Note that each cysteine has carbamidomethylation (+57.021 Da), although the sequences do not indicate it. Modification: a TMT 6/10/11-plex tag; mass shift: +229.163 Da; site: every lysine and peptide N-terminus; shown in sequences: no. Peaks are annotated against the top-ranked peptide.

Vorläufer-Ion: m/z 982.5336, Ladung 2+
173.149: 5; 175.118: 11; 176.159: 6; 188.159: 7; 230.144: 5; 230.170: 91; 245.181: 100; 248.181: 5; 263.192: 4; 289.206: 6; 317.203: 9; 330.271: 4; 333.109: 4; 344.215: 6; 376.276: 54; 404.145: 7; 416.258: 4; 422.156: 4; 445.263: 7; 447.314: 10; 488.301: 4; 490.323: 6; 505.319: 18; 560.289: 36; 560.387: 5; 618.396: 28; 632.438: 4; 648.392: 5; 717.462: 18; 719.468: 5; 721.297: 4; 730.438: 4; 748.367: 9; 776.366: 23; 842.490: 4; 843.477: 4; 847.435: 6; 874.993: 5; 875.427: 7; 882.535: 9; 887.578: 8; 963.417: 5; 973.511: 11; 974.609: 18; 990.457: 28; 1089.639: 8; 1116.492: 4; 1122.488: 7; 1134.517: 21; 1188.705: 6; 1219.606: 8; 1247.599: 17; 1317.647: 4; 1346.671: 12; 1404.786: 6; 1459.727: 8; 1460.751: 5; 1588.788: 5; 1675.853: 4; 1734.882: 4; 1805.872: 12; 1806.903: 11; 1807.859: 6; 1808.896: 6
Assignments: y1 at 376.28 | y2 at 505.32 | y3 at 618.40 | y4 at 717.46 | y6 at 887.58 | y7 at 974.61 | y8 at 1089.64 | y9 at 1188.71 | y11 at 1404.79 | b1 at 317.20 | b2 at 445.26 | b3 at 560.29 | b5 at 776.37 | b6 at 875.43 | b7 at 990.46 | b9 at 1134.52 | b10 at 1247.60 | b11 at 1346.67 | b13 at 1588.79 | y2-NH3 at 488.30 | b9-H2O at 1116.49 | a1 at 289.21 | a5 at 748.37 | a6 at 847.44 | a10 at 1219.61 | tag ion at 230.17
Likeliest peptide: SQDSEVDSGIVIEK (0.99)
Mods: only the fixed ones
Mass error: +0.6 ppm
Species: Mus musculus
Measured neutral mass: 1963.053 Da

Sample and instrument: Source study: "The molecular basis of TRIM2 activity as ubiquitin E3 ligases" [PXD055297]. Organisms in this study: Homo sapiens and Mus musculus. Experimental condition: method: TMT isobaric labelling, high pH reversed-phase fractionation, nanoLC-MS/MS DDA; fraction: fraction 7. Digested with trypsin. MS2 fragmentation method: HCD.